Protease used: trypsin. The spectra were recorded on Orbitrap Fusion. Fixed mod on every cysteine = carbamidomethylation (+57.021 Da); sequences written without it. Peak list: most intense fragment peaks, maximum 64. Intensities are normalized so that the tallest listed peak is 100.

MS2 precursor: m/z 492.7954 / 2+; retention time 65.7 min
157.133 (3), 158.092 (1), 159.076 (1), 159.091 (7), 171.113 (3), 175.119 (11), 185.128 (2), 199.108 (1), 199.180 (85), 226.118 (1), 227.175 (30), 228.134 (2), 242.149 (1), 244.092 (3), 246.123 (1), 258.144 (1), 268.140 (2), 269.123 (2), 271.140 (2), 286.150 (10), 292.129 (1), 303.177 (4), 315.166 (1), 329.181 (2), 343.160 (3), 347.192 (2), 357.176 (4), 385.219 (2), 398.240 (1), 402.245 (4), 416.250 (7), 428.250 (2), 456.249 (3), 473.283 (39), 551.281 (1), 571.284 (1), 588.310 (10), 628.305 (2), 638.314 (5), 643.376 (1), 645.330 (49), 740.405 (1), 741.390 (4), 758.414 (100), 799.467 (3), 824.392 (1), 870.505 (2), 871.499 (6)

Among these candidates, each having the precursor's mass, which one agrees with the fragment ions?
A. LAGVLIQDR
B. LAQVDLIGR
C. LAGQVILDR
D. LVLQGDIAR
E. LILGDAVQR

Answer: E
How many b and y ions does each candidate match? 4 for A, 3 for B, 4 for C, 2 for D and 9 for E.

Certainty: 99%
Fragment ions:
- 758.41: y7+
- 199.18: a2+
- 645.33: y6+
- 473.28: y4+
- 227.18: b2+
- 175.12: y1+
- 588.31: y5+
- 286.15: y2-NH3+
- 871.50: y8+
- 402.25: y3+
- 357.18: int(LGDA)
- 303.18: y2+
- 741.39: y7-NH3+
- 244.09: int(GDA)
- 171.11: int(LG)
- 343.16: int(GDAV)
- 628.31: y6-NH3+
- 385.22: y3-NH3+
- 228.13: int(VQ)
- 158.09: y1-NH3+
- 571.28: y5-NH3+
- 740.41: y7-H2O+
Probable second peptide in the scan: IAGVNIPTAK [z=2] - b2+ 185.13, b3+ 242.15, y4+ 416.25, y6+ 643.38, y8+ 799.47, y9+ 870.51